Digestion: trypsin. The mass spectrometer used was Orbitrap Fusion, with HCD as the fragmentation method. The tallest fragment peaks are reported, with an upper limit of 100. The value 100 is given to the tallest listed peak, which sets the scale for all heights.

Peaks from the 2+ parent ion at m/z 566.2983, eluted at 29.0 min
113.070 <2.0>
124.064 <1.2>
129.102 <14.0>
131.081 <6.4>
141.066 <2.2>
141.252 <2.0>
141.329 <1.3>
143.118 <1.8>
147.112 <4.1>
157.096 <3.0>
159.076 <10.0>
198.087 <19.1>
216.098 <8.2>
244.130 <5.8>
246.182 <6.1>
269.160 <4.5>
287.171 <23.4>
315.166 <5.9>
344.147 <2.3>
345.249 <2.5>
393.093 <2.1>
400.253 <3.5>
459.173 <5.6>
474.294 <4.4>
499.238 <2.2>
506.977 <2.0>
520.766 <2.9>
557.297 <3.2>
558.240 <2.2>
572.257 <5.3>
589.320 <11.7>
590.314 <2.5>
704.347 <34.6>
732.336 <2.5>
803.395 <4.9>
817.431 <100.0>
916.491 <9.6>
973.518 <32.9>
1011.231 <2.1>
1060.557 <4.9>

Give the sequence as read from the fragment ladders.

With m/z 566.2983 and charge 2+, the precursor has a neutral mass of 1130.582 Da.

y ions, from the C-terminus, starting at water plus a proton (19.018):
y1 147.112: +128.094 = K
y2 246.182: +99.070 = V
y3 345.249: +99.067 = V
y4 474.294: +129.045 = E
y5 589.320: +115.026 = D
y6 704.347: +115.027 = D
y7 817.431: +113.084 = L/I
y8 916.491: +99.060 = V
y9 973.518: +57.027 = G
y10 1060.557: +87.039 = S
MH+ minus the last y ion: 71.03 = A

In the b series, reading runs from the N-terminus and begins at a proton (1.007):
b2 159.076: +158.069 = possibly A + S, or G + T
b3 216.098: +57.022 = G
b4 315.166: +99.068 = V

ASGVLDDEVVK is the matched peptide, and its calculated mass is 1130.582 Da. The ladders do not distinguish L from I.

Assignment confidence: 99%
Identified fragments: y1-H2O = 129.102, a2 = 131.081, b2-H2O = 141.066, y1 = 147.112, int GV = 157.096, b2 = 159.076, b3-H2O = 198.087, b3 = 216.098, int SGV = 244.130, y2 = 246.182, a4 = 287.171, b4 = 315.166, int LDD = 344.147, y3 = 345.249, int DDEV = 459.173, y4 = 474.294, parent-H2O(2+) = 557.297, y5 = 589.320, y6 = 704.347, y7 = 817.431, y8 = 916.491, y9 = 973.518, y10 = 1060.557